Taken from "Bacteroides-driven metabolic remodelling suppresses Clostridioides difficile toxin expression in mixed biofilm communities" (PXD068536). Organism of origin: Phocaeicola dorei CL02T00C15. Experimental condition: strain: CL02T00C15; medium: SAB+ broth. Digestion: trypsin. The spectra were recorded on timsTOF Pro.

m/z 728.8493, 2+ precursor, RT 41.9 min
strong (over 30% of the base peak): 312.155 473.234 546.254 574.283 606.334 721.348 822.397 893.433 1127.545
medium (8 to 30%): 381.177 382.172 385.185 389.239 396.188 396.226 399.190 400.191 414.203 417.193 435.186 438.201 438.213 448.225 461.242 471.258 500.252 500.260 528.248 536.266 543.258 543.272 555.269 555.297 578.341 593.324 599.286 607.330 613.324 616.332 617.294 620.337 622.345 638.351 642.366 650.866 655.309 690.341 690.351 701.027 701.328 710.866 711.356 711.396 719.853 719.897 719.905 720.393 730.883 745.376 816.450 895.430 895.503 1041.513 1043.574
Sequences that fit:
1. ETVSFATFTPDNK [secure, 99%]
PTMs: none
Elemental formula: C65H97N15O23
Calculated mass: 1455.6882 Da
Precursor error: -2.8 ppm
Matched intensity: 39%
Backbone bonds with an ion: 7 of 12
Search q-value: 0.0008
Measured neutral mass: 1455.684 Da
Ions assigned:
m/z 473.234: y4
m/z 574.283: y5
m/z 721.348: y6
m/z 822.397: y7
m/z 893.433: y8
m/z 1127.545: y10
m/z 417.193: b4
m/z 438.213: y8-18(2+)
m/z 555.269: y10-18(2+)
m/z 312.155: b3-18
m/z 399.190: b4-18
m/z 546.254: b5-18
m/z 617.294: b6-18